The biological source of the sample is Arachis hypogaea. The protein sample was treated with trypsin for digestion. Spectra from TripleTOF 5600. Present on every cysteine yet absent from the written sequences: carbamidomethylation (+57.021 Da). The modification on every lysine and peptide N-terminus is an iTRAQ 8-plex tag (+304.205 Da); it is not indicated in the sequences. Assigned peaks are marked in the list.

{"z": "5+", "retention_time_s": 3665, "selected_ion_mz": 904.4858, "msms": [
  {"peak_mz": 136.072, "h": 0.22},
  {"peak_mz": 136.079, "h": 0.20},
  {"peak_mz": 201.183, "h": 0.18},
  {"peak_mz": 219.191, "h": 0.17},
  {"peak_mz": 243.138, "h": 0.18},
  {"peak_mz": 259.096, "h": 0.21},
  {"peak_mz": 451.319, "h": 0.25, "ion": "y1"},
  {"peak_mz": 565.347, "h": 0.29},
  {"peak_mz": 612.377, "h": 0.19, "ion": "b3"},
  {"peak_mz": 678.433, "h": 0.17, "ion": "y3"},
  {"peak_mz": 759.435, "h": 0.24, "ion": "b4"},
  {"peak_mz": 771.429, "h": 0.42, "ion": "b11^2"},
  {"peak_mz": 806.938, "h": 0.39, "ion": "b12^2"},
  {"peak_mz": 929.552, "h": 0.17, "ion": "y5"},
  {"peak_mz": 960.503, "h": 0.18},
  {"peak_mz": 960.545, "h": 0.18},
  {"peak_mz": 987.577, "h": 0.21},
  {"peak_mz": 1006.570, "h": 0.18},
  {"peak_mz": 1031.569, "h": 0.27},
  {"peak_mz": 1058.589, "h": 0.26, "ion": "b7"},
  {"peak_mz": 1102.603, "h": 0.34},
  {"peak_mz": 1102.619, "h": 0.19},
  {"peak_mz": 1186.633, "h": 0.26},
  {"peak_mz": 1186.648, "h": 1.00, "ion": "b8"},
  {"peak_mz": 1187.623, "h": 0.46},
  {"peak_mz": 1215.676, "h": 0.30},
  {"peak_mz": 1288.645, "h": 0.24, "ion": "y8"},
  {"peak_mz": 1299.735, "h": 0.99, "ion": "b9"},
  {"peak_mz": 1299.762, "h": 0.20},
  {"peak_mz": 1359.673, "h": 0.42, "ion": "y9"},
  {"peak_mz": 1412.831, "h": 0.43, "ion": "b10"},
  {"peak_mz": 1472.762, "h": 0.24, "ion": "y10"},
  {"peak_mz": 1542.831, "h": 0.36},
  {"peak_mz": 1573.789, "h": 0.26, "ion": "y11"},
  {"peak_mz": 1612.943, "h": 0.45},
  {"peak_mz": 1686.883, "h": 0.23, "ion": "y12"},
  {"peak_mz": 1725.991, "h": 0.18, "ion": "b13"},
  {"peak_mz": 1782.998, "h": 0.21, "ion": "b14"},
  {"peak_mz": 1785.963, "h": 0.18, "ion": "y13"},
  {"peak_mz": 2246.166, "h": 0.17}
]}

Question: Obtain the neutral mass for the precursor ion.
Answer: 4517.393 Da, the result of (m/z minus 1.00728) times 5.

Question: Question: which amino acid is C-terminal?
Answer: Lysine, i.e. K.

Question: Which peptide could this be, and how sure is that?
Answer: IGHFVEAQILEAIGIDYVDESEVLTLADEDNHINK
Estimated probability: 0.99
Other contenders: none

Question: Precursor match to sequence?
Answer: We calculate m/z 904.4758, so the error is +11.0 ppm.

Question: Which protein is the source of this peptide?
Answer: pyridoxal 5'-phosphate synthase (glutamine hydrolyzing) (Ahy_A10g051260, A0A444WX78), residues 100 to 134.

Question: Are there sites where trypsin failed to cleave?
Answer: It has none.